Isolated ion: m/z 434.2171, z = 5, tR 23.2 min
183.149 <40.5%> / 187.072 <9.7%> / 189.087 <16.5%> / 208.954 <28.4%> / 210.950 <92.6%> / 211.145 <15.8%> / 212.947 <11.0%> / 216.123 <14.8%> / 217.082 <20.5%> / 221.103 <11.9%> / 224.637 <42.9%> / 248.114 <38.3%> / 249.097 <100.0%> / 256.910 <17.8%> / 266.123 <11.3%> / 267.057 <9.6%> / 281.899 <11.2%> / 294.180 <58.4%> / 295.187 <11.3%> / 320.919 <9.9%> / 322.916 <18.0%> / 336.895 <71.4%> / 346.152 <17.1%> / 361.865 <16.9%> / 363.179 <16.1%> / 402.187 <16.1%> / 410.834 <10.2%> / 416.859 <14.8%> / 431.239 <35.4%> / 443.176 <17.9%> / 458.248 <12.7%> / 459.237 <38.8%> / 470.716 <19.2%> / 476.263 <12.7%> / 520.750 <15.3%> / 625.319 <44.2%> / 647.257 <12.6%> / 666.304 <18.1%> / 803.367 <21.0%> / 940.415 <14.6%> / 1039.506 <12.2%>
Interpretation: QHPLPSEEPLVHHDAGEFK - near certain
Modified residues: none; Intensity explained: 56%; Bond coverage: 9 of 18; Protein match: Pre-mRNA-splicing factor ATP-dependent RNA helicase PRP43 (PRP43, P53131); Location: 33-51; Species: Saccharomyces cerevisiae; Measured neutral mass: 2166.049 Da; Order taken from the database: Q1-H2, P5-E8, P9-L10, D14-E17, F18-K19
Assignments: 183.15 is internal PL-CO | 187.07 is internal DA | 189.09 is internal SE-CO | 211.15 is internal PL | 217.08 is internal SE | 248.11 is b2-H2O | 249.10 is b2-NH3 | 266.12 is b2 | 294.18 is y2 | 346.15 is b3-NH3 | 363.18 is b3 | 402.19 is y7(2+) | 443.18 is internal PSEE | 458.25 is b4-H2O | 459.24 is b4-NH3 | 470.72 is y8(2+) | 476.26 is b4 | 625.32 is y11(2+) | 666.30 is y6 | 803.37 is y7 | 940.42 is y8 | 1039.51 is y9

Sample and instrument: Source organism: Saccharomyces cerevisiae. The study tests whether N-terminal acetyltransferases NatA, NatB and NatC bind translating ribosomes that make specific sets of proteins, especially mitochondrial precursors for NatC. Protein A-tagged catalytic subunits (Ard1p, Nat3p, Mak3p) were immunoprecipitated by selective translating ribosome affinity purification, with an untagged strain as control. Co-purified proteins were identified by label-free LC-MS/MS in two independent experiments. The sample: strain: BY4741; material: cells; genotype: ARD1-protein A tagged; treatment: bait Ard1p (NatA); extract: IgG affinity purification of translating ribosomes (sel-TRAP). Cleaved with trypsin. The peptide ions were fragmented by HCD; the mass spectrometer was Q Exactive.